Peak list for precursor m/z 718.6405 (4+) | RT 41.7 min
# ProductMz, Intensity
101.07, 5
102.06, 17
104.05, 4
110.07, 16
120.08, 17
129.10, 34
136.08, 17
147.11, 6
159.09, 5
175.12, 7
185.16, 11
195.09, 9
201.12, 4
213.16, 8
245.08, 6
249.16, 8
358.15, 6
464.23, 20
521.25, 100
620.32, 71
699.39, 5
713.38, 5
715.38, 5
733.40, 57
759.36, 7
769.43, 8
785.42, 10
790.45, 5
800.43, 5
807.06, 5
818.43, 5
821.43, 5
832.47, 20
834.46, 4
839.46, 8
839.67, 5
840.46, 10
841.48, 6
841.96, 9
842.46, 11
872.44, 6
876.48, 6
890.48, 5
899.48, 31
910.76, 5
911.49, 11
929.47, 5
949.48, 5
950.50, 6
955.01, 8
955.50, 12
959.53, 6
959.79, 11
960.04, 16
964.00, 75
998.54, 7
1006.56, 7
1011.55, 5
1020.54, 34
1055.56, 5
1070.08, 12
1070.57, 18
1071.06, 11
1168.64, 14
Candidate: KPVLDCIAASGLKTGDIDELVLVGGMTR (confident)
Elemental formula: C124H215N33O40S2
Calculated mass: 2870.5246 Da
Cleavages seen: 17 of 27
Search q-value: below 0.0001
Precursor neutral mass: 2870.533 Da
Residues the ladder does not order: K1-I7, K13-T14, G15-D16, G25-T27
Fragment ions: 175.12 y1 | 464.23 y4 | 521.25 y5 | 620.32 y6 | 733.40 y7 | 832.47 y8 | 769.43 b7 | 840.46 b8 | 911.49 b9 | 998.54 b10 | 1055.56 b11 | 1168.64 b12 | 699.39 b14(2+) | 785.42 b16(2+) | 841.96 b17(2+) | 899.48 b18(2+) | 964.00 b19(2+) | 1020.54 b20(2+) | 1070.08 b21(2+) | 715.38 y7-H2O | 890.48 b18-H2O(2+) | 955.50 b19-NH3(2+) | 1011.55 b20-H2O(2+) | 185.16 int(VL-CO) | 213.16 int(VL) | 245.08 int(DE) | 102.06 imm E | 104.05 imm M | 842.46 b17(2+) isotope

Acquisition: Taxonomy: Akkermansia muciniphila ATCC BAA-835. Conditions of this sample: strain: MucT (ATCC BAA-835); material: cells; medium: basal medium; treatment: vehicle control; time: 21 h. Protease used: trypsin. Instrument: Orbitrap Exploris 480, HCD.